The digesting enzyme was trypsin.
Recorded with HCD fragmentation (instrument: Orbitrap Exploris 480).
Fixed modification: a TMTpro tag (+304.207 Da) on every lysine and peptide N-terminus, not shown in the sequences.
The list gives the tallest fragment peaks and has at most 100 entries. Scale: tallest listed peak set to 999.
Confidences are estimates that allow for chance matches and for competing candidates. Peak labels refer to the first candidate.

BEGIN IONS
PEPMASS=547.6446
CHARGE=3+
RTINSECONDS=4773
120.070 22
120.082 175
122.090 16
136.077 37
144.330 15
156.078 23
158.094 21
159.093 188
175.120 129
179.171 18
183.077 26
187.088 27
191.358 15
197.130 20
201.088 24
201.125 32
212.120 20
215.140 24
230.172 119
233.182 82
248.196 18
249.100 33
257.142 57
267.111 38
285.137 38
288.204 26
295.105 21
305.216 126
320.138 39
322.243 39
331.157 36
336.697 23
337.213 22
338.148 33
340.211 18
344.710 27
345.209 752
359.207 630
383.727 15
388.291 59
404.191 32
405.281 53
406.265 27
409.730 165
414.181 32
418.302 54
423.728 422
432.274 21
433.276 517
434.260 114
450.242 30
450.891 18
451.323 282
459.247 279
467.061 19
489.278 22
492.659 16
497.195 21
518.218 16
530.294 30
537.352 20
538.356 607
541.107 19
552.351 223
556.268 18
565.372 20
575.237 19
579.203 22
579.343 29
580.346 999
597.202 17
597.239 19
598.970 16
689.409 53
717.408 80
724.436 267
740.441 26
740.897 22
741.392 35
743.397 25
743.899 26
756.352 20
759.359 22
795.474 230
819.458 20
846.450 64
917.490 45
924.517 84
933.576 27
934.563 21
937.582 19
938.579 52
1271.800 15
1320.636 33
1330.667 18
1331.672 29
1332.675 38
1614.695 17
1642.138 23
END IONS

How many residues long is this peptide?
Residue count: 8.

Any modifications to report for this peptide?
None to report.

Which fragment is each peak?
451.323 y1 +K, 538.356 y2 +S, 724.436 y3 +W, 795.474 y4 +A, 924.517 y5 +E, 433.276 b1 +Q, 580.346 b2 +F, 717.408 b3 +H, 359.207 b3²⁺, 846.450 b4 +E, 423.728 b4²⁺, 917.490 b5 +A, 459.247 b5²⁺, 450.242 b5-H2O²⁺, 405.281 a1, 552.351 a2, 689.409 a3, 183.077 int EA-H2O, 201.088 int EA, 249.100 int HE-H2O, 257.142 int FH-CO, 267.111 int HE, 285.137 int FH, 320.138 int HEA-H2O, 338.148 int HEA, 414.181 int FHE, 120.082 immonium F, 159.093 immonium W, 305.216 tag ion

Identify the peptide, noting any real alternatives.
1. QFHEAWSK, 99%